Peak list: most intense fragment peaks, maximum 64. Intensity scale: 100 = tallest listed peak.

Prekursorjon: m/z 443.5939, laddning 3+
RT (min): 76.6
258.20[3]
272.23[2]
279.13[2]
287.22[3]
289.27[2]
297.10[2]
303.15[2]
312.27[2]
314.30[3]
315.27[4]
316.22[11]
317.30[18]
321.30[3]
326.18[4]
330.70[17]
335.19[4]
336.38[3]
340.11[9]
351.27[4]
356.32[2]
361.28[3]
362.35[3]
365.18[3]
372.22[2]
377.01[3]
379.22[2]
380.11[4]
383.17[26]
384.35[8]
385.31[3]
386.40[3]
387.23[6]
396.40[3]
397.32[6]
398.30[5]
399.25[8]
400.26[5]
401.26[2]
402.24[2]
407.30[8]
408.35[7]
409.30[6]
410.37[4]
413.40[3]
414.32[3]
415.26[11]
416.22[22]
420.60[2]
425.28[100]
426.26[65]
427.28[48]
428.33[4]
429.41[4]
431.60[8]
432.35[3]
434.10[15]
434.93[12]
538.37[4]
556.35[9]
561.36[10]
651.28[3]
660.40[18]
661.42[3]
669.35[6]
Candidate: EALELIVEAITK, probability 98%
Formula: C60H105N13O20; Calculated monoisotopic mass: 1327.7599 Da; Precursor mass error: -0.0 ppm; Explained intensity: 30%; Backbone bonds with an ion: 4 of 11; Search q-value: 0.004; Neutral mass: 1327.760 Da
Explained peaks: y(3) (361.28) | y(5) (561.36) | y(6) (660.40) | y(6)++ (330.70) | b(5) (556.35) | b(6) (669.35) | b(4)-H2O (425.28) | y(4)-NH3 or a(4) (415.26) | y(6) iso1 (661.42)

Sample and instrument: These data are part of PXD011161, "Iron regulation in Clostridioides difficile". The origin of the sample is Clostridioides difficile 050-P50-2011. Experimental condition: material: cells (cytoplasmic proteome); genotype: wild type; treatment: low iron; dose: 0.2 µM iron; time: exponential growth phase; medium: Clostridium difficile minimal medium (CDMM). Digest: trypsin. Instrument: LTQ Orbitrap Elite; fragmentation: CID. Expect fragment mass errors of up to 0.5 m/z.